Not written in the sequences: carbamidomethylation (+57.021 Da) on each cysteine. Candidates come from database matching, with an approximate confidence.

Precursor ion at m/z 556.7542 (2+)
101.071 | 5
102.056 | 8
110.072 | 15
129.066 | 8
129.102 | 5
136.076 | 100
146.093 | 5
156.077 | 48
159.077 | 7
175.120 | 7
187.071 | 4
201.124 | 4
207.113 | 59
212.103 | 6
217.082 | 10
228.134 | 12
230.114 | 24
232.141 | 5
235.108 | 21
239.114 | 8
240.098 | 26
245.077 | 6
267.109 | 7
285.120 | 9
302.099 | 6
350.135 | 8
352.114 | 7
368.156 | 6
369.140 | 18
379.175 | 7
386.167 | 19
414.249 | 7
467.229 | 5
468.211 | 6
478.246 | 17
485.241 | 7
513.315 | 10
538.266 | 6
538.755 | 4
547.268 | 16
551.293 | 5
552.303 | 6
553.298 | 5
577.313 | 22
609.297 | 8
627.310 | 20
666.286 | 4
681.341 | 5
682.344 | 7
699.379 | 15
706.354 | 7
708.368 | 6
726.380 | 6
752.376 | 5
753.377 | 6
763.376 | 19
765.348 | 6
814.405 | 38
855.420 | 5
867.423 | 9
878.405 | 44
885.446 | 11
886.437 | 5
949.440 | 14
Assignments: y1 +R (175.12), y2 +G (232.14), y3 +M[Oxidation] (379.18), y4 +V (478.25), y5 +V (577.31), y6 +E (706.35), y7 +G (763.38), y8 +D (878.41), y9 +A (949.44), b2 +YA (235.11), b3 +D (350.14), y4-CH4SO (414.25), y5-CH4SO (513.32), y7-CH4SO (699.38), y8-CH4SO (814.41), y9-CH4SO (885.45), a2 (207.11), int(DGE) (302.10), immonium E (102.06), immonium Y (136.08)
Possible peptides: {"YADGEVVM[Oxidation]GR": "very strong, 99%"}
Chemical formula: C46H73N13O17S; Calculated mass: 1111.4968 Da; Share of listed intensity explained: 51%; Bonds covered: 9 of 9; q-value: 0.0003; Neutral mass: 1111.494 Da

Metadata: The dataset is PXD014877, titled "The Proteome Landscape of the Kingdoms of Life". The sample: organism: Gallus gallus; fraction: high-pH fraction 7. The peptides result from digestion with trypsin. The peptide ions were fragmented by HCD; the mass spectrometer was Q Exactive.